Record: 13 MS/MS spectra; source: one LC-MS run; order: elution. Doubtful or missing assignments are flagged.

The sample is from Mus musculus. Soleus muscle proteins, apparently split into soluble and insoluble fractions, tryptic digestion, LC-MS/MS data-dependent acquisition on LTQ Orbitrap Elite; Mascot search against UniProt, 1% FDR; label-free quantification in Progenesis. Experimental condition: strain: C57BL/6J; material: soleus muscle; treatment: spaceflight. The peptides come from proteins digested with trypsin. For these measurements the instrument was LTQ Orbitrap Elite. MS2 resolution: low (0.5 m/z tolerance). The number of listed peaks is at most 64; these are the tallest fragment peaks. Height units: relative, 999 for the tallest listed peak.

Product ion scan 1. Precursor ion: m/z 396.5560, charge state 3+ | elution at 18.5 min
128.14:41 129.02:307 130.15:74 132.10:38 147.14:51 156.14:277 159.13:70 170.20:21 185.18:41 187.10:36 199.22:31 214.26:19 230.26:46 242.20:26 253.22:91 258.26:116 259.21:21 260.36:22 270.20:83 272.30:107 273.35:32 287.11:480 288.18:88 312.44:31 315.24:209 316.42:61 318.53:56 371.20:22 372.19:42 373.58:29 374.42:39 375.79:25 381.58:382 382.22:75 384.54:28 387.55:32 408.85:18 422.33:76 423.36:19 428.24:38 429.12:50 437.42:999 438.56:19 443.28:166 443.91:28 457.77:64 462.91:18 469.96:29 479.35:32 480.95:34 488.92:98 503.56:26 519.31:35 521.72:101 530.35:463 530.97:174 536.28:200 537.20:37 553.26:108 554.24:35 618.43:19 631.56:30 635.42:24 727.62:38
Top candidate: [+57.0215]-AWGGKKENLK, probable, 90%
Intensity explained: 47%
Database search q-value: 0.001
Protein match: Fructose-bisphosphate aldolase A (Aldoa, P05064)
Fragment annotation: 129.02: b1; 147.14: y1; 159.13: immonium W; 270.20: b5-18(2+); 272.30: b7(3+); 287.11: a2; 315.24: b2; 372.19: b3; 429.12: b4; 437.42: y8(2+); 530.35: y9(2+)

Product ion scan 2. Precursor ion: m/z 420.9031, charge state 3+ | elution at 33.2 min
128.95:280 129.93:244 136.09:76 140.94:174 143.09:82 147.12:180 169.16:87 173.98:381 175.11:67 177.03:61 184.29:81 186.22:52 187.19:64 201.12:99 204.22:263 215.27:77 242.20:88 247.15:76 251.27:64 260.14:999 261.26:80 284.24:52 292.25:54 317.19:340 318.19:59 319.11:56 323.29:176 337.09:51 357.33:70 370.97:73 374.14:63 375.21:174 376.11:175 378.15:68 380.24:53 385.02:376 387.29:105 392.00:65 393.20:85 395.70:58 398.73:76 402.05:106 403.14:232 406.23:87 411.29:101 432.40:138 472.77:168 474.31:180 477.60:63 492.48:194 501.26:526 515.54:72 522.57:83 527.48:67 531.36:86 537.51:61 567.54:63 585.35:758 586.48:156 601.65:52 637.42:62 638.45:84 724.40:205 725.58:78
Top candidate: [+57.0215]-KHTLSYVDIK, uncertain, 45% / K[+57.0215]HTLSYVDIK, outside chance, 20% / KH[+57.0215]TLSYVDIK, outside chance, 10%
Fragment annotation for the first candidate: 136.09: immonium Y; 147.12: y1; 186.22: b1; 242.20: y2-18; 260.14: y2; 323.29: b2; 375.21: y3; 406.23: b3-18; 474.31: y4; 492.48: b8-18(2+); 501.26: b8(2+); 637.42: y5; 724.40: y6; 725.58: y6 13C

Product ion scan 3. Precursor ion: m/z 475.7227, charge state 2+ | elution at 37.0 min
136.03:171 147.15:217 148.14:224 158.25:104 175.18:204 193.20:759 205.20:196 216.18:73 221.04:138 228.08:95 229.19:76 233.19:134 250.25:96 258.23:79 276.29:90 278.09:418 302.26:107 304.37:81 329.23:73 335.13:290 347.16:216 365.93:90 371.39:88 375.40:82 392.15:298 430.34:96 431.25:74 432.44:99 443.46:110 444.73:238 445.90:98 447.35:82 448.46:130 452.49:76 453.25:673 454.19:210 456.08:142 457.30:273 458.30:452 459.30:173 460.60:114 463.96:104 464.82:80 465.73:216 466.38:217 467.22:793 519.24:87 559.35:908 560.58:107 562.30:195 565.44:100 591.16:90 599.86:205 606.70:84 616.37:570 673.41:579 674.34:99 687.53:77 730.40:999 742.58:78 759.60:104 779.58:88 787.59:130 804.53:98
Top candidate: unidentified

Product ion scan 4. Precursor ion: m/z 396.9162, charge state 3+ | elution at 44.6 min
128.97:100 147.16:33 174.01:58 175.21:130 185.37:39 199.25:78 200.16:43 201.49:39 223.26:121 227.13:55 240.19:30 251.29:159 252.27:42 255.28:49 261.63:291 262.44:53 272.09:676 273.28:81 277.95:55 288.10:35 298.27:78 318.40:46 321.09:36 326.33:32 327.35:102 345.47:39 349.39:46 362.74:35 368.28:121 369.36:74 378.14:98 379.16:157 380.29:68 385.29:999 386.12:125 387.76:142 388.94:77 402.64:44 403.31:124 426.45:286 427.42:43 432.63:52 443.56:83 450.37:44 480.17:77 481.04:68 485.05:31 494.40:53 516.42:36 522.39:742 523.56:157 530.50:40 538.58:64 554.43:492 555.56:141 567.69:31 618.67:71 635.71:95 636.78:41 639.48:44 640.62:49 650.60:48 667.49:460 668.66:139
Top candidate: [+57.0215]-RLVQIHIPR, uncertain, 60%
Fragment annotation: 175.21: y1; 261.63: y4(2+); 272.09: y2; 327.35: b2; 368.28: y3-17; 385.29: y3; 386.12: y3 13C; 426.45: b3; 427.42: b3 13C; 522.39: y4; 523.56: y4 13C; 554.43: b4; 555.56: b4 13C; 667.49: b5; 668.66: b5 13C

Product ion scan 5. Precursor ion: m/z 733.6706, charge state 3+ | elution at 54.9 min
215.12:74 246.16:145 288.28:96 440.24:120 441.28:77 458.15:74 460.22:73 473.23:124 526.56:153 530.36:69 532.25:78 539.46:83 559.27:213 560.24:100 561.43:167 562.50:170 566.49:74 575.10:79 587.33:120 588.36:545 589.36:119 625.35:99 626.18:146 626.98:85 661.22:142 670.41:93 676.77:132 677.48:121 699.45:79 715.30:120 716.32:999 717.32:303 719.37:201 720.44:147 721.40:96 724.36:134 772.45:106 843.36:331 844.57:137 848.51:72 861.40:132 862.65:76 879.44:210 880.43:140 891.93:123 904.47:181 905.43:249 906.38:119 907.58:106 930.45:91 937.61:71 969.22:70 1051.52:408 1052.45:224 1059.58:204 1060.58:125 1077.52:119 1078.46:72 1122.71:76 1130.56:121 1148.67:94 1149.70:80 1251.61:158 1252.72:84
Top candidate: ELEDRFASEAN[+0.9840]GYQDNIAR, probable, 90% / ELEDRFASEANGYQ[+0.9840]DNIAR, outside chance, 5%
Intensity explained: 59%
Protein match: Desmin (Des, P31001)
Fragment annotation for the first candidate: 215.12: a2; 246.16: y2; 440.24: y7(2+); 473.23: y4; 526.56: y9(2+); 530.36: b9-18(2+); 539.46: b9(2+); 575.10: b10(2+); 588.36: y5; 589.36: y5 13C; 625.35: b5-18; 699.45: y6-17; 716.32: y6; 717.32: y6 13C; 772.45: b6-18; 843.36: b7-18; 861.40: b7; 879.44: y7; 880.43: y7 13C; 905.43: y16-18(2+); 930.45: b8-18; 1051.52: y9; 1052.45: y9 13C; 1077.52: b9; 1078.46: b9 13C; 1122.71: y10; 1130.56: b10-18; 1148.67: b10; 1149.70: b10 13C; 1251.61: y11; 1252.72: y11 13C

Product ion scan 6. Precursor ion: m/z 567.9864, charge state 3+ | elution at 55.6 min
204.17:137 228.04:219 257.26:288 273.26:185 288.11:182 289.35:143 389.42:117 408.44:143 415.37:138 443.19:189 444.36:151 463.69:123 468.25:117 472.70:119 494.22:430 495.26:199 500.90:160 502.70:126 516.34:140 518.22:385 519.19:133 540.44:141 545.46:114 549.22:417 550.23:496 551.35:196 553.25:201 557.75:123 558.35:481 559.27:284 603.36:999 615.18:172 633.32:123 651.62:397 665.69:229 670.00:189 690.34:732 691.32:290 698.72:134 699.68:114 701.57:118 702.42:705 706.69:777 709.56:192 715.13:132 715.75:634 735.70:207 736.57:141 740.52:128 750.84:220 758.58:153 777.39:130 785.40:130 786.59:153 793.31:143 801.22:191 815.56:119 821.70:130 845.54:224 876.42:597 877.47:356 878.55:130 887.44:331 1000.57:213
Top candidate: SK[+57.0215]QLEDELVSLQKK, outside chance, 35% / [+57.0215]-SKQLEDELVSLQKK, outside chance, 30%
Fragment annotation for the first candidate: 273.26: b2; 408.44: y7(2+); 472.70: y8(2+); 500.90: b8(2+); 516.34: y4; 550.23: b9(2+); 603.36: y5; 651.62: y11(2+); 702.42: y6; 715.75: y12(2+); 815.56: y7; 887.44: b7; 1000.57: b8

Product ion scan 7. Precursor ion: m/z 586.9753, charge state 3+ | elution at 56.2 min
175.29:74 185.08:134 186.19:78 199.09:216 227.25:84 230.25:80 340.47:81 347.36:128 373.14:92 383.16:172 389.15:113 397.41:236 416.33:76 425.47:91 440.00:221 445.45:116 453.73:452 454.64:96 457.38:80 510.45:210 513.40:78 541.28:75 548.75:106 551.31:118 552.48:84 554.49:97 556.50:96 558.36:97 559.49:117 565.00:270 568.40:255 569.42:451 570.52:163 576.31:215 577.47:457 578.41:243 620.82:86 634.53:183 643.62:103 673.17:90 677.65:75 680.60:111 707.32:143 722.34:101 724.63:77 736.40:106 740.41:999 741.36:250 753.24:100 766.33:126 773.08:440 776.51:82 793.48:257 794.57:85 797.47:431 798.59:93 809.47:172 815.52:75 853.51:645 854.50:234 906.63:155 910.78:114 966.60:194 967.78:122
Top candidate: DNGKH[+57.0215]ALIIYDDLSK, uncertain, 50% / DNGK[+57.0215]HALIIYDDLSK, outside chance, 15%
Fragment annotation for the first candidate: 230.25: b2; 347.36: y3; 397.41: b7(2+); 453.73: b8(2+); 510.45: b9(2+); 577.47: y5; 673.17: y11(2+); 740.41: y6; 741.36: y6 13C; 793.48: b7; 794.57: b7 13C; 853.51: y7; 854.50: y7 13C; 906.63: b8; 966.60: y8; 967.78: y8 13C

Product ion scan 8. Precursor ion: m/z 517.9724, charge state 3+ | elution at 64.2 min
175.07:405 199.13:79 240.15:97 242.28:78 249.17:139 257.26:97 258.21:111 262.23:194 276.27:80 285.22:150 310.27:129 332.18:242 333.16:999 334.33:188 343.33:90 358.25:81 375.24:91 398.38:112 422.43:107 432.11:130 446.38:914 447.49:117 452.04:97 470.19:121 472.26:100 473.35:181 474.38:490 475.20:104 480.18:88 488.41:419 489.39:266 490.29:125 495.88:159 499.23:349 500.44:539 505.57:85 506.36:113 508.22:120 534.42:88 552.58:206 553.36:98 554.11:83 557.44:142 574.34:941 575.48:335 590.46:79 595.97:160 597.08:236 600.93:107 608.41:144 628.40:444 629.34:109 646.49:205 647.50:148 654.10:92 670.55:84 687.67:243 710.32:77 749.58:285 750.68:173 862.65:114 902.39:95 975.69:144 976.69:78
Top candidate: TKKFDELLQLASR as its M+3 isotope, probable, 90%
Intensity explained: 44%
Protein match: 4'-phosphopantetheine phosphatase (Pank4, Q80YV4)
Fragment annotation: 175.07: y1; 262.23: y2; 333.16: y3; 358.25: b3; 375.24: b6(2+); 432.11: b7(2+); 446.38: y4; 447.49: y4 13C; 488.41: b8(2+); 505.57: b4; 552.58: b9(2+); 574.34: y5; 575.48: y5 13C; 749.58: b6; 750.68: b6 13C; 862.65: b7; 975.69: b8; 976.69: b8 13C

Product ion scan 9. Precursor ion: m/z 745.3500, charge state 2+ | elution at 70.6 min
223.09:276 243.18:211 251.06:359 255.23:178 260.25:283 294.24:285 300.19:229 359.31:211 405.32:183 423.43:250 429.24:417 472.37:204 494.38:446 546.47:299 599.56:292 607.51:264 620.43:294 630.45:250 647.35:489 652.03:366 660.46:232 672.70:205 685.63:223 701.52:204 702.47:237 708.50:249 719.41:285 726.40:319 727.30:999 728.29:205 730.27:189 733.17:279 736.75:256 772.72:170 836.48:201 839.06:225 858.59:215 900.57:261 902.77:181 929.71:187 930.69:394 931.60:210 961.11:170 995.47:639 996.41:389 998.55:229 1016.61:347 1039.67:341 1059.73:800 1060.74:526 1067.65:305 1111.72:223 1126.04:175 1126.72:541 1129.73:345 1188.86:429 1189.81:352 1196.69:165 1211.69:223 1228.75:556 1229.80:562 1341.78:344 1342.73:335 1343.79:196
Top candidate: unknown

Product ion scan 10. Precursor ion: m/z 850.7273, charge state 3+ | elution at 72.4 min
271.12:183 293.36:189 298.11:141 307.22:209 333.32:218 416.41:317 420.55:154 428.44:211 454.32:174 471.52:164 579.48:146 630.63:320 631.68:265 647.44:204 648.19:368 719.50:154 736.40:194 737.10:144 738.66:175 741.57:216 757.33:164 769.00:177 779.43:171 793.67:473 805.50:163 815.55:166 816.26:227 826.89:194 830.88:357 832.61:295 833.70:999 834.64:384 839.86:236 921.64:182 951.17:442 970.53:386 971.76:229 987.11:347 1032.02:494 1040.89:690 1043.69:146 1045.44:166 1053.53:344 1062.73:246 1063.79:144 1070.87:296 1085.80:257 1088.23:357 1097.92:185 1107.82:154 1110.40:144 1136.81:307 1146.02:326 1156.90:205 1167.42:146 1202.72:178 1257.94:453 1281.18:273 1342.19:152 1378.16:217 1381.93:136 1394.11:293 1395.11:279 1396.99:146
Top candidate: [+43.0058]-EWGYASHNGPDHWHELYPIAK, probable, 85%
Intensity explained: 27%
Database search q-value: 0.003
Protein match: Carbonic anhydrase 3 (Ca3, P16015)
Fragment annotation: 416.41: b3; 428.44: y4; 579.48: b4; 647.44: y10(2+); 719.50: b6-18; 793.67: y20(3+); 833.70: y7; 834.64: y7 13C; 951.17: y16(2+); 970.53: y8; 1045.44: b9; 1156.90: y9; 1167.42: b19(2+); 1202.72: b20(2+)

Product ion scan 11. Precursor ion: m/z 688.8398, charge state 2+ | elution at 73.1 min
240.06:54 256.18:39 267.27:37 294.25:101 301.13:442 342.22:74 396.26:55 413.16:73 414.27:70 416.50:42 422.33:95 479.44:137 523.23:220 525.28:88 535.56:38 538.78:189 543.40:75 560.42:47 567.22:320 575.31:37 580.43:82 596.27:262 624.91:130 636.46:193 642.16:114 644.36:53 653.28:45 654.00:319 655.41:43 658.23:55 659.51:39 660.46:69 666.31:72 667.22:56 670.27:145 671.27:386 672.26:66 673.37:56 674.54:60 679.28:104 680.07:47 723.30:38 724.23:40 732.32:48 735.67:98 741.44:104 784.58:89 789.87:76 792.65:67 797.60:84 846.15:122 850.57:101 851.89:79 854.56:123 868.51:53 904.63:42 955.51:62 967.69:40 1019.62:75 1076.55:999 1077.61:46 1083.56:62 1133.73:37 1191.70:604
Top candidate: no reliable match

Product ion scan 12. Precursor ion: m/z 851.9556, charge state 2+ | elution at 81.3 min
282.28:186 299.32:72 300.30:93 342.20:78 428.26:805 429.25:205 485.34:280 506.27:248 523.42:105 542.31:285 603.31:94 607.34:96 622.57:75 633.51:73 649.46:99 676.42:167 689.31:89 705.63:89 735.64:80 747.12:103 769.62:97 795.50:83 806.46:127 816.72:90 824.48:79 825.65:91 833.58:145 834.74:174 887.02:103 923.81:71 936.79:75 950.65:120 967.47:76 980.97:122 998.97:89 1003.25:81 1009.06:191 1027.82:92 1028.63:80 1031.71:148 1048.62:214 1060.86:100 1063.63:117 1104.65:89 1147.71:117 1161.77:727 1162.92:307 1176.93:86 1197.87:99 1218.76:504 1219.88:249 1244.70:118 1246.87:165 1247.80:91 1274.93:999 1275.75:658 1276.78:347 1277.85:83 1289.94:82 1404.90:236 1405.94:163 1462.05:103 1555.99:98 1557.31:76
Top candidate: LK[+57.0215]GADPEETILNAFK, outside chance, 25% / [+57.0215]-LKGADPEETILNAFK, outside chance, 5%
Fragment annotation for the first candidate: 282.28: b2-17; 299.32: b2; 542.31: b5; 622.57: b6-17; 705.63: y6; 795.50: y14(2+); 806.46: y7; 1161.77: y10; 1162.92: y10 13C; 1276.78: y11; 1277.85: y11 13C; 1404.90: y13; 1405.94: y13 13C

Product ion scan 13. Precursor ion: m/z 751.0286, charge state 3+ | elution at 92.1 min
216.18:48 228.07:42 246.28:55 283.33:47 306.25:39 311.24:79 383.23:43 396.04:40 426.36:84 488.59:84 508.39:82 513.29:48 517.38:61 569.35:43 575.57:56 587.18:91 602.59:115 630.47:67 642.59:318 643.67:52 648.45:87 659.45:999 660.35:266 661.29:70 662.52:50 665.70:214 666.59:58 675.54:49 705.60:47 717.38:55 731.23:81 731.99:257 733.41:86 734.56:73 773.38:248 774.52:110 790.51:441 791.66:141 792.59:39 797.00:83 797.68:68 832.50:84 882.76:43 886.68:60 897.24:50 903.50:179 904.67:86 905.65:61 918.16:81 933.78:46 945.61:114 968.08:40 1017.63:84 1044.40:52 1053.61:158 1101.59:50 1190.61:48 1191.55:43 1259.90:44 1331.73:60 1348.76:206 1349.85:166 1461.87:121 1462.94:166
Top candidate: YFDSFGDLSSASAIMGNAK[+43.0058]VK, probable, 90%
Intensity explained: 56%
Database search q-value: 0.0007
Fragment annotation: 246.28: y2; 283.33: a2; 311.24: b2; 396.04: y7(2+); 426.36: b3; 488.59: y4; 513.29: b4; 587.18: b11-18(2+); 602.59: y5; 630.47: b12-18(2+); 642.59: y6-17 or b5-18; 659.45: y6; 717.38: b6; 790.51: y7; 791.66: y7 13C; 832.50: b7; 882.76: b17(2+); 886.68: y8-17; 903.50: y8; 904.67: y8 13C; 918.16: b18(2+); 945.61: b8; 1101.59: b10-18; 1190.61: b11; 1191.55: b11 13C; 1348.76: b13; 1349.85: b13 13C; 1461.87: b14